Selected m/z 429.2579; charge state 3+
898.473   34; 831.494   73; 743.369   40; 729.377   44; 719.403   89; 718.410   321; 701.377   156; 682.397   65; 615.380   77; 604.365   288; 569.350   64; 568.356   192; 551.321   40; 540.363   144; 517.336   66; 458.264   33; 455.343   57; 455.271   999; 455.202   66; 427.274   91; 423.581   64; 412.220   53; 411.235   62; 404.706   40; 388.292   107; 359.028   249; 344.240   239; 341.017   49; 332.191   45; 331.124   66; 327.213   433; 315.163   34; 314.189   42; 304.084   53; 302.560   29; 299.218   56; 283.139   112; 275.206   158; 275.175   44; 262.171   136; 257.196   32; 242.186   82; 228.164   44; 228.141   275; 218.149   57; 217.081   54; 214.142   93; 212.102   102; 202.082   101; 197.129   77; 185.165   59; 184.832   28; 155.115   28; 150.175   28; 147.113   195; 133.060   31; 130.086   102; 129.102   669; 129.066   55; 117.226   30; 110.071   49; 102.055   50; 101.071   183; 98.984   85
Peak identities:
immonium Q 101.071
immonium E 102.055
y1-H2O 129.102
y1-NH3 130.086
y1 147.113
int(NS) 202.082
int(SE) 217.081
int(IK) 242.186
y2-H2O 257.196
y2 275.206
a3 299.218
b3 327.213
int(NSE) 331.124
y3 388.292
prec-NH3 3+ 423.581
a4 427.274
b4 455.271
y4 517.336
a5 540.363
b5 568.356
y5 604.365
b6 682.397
y6-NH3 701.377
y6 718.410
y7 831.494
b8 898.473
Candidates:
1) RAVQINSEIKK: confident, 99%
Formula: C55H100N18O17
Calculated mass: 1284.7514 Da
Backbone bonds with an ion: 8 of 10
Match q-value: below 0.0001
Stretches of unproven order: R1-V3

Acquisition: Material from Maribacter sp. MAR_2009_72 was analysed. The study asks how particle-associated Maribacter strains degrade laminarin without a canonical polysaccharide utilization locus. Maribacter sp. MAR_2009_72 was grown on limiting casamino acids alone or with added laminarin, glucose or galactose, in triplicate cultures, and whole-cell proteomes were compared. The sample: strain: MAR_2009_72 (DSM 29384); material: cells; medium: HaHa_100V with 0.3 g/L casamino acids; treatment: galactose; dose: 2 g/L; time: harvest at OD600 0.25. Enzyme: trypsin. Instrument: Q Exactive HF (fragmentation by HCD).